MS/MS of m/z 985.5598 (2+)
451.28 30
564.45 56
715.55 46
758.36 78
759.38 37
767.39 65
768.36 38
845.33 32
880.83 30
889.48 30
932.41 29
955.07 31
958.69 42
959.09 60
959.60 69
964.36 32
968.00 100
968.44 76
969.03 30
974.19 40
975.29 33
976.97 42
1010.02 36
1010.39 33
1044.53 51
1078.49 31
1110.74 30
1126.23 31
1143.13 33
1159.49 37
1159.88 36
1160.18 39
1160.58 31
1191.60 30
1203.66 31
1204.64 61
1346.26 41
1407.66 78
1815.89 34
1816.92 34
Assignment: [TMTpro]-SLFDYFLTDLK[TMTpro]
Estimated probability: 0.90
Next best: -
PTMs: a TMTpro tag on the N-terminus and a TMTpro tag on K11; Chemical formula: C82[13C]14H146N14[15N]4O25; Precursor mass error: -0.4 ppm; Share of listed intensity explained: 15%; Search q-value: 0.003; From protein: Fructose-2,6-bisphosphatase TIGAR (TIGAR, Q9NQ88); Protein positions: 204-214; Observed mass: 1969.105 Da; Order taken from the database: S1-D4, Y5-D9
Assigned peaks:
451.28  y1
564.45  y2
767.39  b4
768.36  b4 iso1
976.97  precursor-H2O++
1203.66  y7

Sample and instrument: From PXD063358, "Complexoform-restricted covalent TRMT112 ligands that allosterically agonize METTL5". The biological material was derived from Homo sapiens. Recorded for this sample: strain: Ramos; material: cells; extract: streptavidin enrichment of probe-labelled proteins (protein-directed ABPP); method: TMT multiplex, MS3, Orbitrap; multiplexed conditions: DMSO or competitors FWG-1A, FWG-1B, FWG-2A, FWG-2B (50 µM, 3 h) followed by alkyne probes FWG-3A, FWG-3B, FWG-4A, FWG-4B (10 µM, 1 h); fraction: 10. Enzyme: trypsin. Fragmentation was carried out by CID. Fragment masses are of low resolution, good to about 0.5 m/z.